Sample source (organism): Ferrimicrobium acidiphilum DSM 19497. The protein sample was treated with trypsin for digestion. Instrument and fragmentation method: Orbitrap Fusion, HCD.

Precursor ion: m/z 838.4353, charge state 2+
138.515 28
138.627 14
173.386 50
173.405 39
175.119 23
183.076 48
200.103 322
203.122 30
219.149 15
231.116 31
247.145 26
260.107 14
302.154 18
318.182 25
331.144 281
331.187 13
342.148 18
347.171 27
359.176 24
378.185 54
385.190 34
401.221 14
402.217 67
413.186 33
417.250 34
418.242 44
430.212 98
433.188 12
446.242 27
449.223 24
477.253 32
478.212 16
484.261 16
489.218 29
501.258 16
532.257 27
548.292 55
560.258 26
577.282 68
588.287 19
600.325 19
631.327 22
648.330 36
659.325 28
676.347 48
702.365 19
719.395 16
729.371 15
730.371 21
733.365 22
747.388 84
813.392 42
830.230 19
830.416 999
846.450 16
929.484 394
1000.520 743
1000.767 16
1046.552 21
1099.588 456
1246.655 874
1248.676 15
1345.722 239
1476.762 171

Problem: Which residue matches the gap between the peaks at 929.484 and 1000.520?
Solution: The two peaks differ by 71.036; this matches alanine (A), residue mass 71.037.

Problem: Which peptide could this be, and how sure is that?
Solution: AQMVFVAVPWEATAR
P(correct): 0.99

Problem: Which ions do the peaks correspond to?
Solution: 175.119 y1, 183.076 b2-NH3, 200.103 b2, 203.122 MV-CO internal, 219.149 VF-CO internal, 231.116 MV internal, 247.145 VF internal, 260.107 QM internal, 318.182 FVA internal, 331.144 b3, 359.176 QMV internal, 378.185 MVF internal, 402.217 a4, 413.186 b4-NH3, 417.250 VFVA internal, 418.242 y4, 430.212 b4, 477.253 MVFV internal, 560.258 b5-NH3, 577.282 b5, 659.325 b6-NH3, 676.347 b6, 719.395 a7, 729.371 b7-H2O, 733.365 y6, 747.388 b7, 813.392 y7-NH3, 830.416 y7, 846.450 b8, 929.484 y8, 1000.520 y9, 1099.588 y10, 1246.655 y11, 1345.722 y12, 1476.762 y13

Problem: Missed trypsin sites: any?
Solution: None were missed.

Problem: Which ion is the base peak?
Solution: Assignment for m/z 830.416: y7, i.e. the last 7 residues (PWEATAR), charge 1+.

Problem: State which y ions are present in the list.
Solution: y1, y4, y6, y7, y8, y9, y10, y11, y12 and y13.